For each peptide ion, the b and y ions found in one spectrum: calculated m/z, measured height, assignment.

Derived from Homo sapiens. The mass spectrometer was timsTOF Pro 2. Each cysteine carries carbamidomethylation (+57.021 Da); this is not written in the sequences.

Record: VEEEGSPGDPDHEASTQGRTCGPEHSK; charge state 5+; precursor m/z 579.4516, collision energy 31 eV
371.204	96	y3
544.225	44	b5
679.318	84	y12^2+
822.873	37	y15^2+
891.403	100	y16^2+
997.443	14	y18^2+

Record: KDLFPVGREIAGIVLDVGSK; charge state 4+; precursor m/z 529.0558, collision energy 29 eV
291.166	64	y3
504.282	16	b4
505.262	53	y5
601.334	48	b5
618.346	74	y6
642.359	100	b12^2+
698.901	93	b13^2+
717.414	36	y7
748.435	78	b14^2+
913.525	49	b8
984.052	71	b19^2+

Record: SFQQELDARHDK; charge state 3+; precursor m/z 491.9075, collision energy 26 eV
262.140	15	y2
313.672	24	y5^2+
363.166	12	b3
371.186	7	y6^2+
399.199	22	y3
427.728	20	y7^2+
491.225	3	b4
492.249	35	y8^2+
538.262	19	b9^2+
555.300	19	y4
556.278	40	y9^2+
620.267	12	b5
620.307	100	y10^2+
626.337	26	y5
693.842	23	y11^2+
741.364	35	y6
854.448	31	y7
983.490	16	y8
1111.549	6	y9

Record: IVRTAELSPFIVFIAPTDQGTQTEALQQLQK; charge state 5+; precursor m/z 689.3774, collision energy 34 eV
516.314	47	y4
557.816	40	b10^2+
614.358	43	b11^2+
644.373	57	y5
663.893	26	b12^2+
670.388	14	b6
737.427	37	b13^2+
757.457	16	y6
783.472	27	b7
828.494	100	y7
870.504	21	b8
957.536	26	y8
1058.584	21	y9
1059.047	35	y19^2+
1114.625	27	b10
1344.712	13	y12

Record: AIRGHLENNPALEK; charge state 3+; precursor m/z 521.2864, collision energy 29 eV
268.159	14	b5^2+
276.155	9	y2
279.168	6	y5^2+
324.701	13	b6^2+
336.190	6	y6^2+
341.230	7	b3
389.222	43	b7^2+
389.239	13	y3
398.251	9	b4
446.243	28	b8^2+
460.277	14	y4
503.265	100	b9^2+
514.275	6	y9^2+
535.310	98	b5
551.791	29	b10^2+
557.329	53	y5
582.804	5	y10^2+
587.310	50	b11^2+
611.315	7	y11^2+
643.852	11	b12^2+
648.394	25	b6
671.372	17	y6
689.365	8	y12^2+
708.373	7	b13^2+
745.907	3	y13^2+
777.437	12	b7
785.415	39	y7
891.480	11	b8
914.458	15	y8
1005.522	18	b9
1027.542	5	y9
1164.601	2	y10
1173.612	4	b11
1286.696	1	b12

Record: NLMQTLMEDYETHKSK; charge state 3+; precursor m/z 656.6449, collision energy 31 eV
234.145	33	y2
359.175	67	b3
362.240	16	y3
446.730	17	y7^2+
487.233	15	b4
499.299	21	y4
504.243	41	y8^2+
568.765	32	y9^2+
588.281	9	b5
600.346	14	y5
634.285	22	y10^2+
690.827	12	y11^2+
701.365	79	b6
729.389	26	y6
741.351	30	y12^2+
805.380	27	y13^2+
832.406	13	b7
870.900	100	y14^2+
892.452	22	y7
911.411	18	b15^2+
927.442	25	y15^2+
1007.479	17	y8
1136.522	18	y9
1267.562	12	y10
1380.646	22	y11
1481.694	3	y12
1609.753	6	y13

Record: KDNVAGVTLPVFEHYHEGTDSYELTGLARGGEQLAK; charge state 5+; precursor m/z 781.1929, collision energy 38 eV
218.150	33	y2
358.172	17	b3
393.211	61	b8^2+
457.241	30	b4
459.293	24	y4
528.278	35	b5
585.299	53	b6
600.838	57	y12^2+
657.380	43	y13^2+
684.367	65	b7
721.902	45	y14^2+
754.399	5	b14^2+
785.415	100	b8
803.433	40	y15^2+
846.949	38	y16^2+
898.499	14	b9
904.460	45	b16^2+
983.497	31	y19^2+
997.492	35	b18^2+
1042.600	4	y10
1048.016	45	y20^2+
1116.548	9	y21^2+
1230.577	36	b22^2+
1430.675	60	b26^2+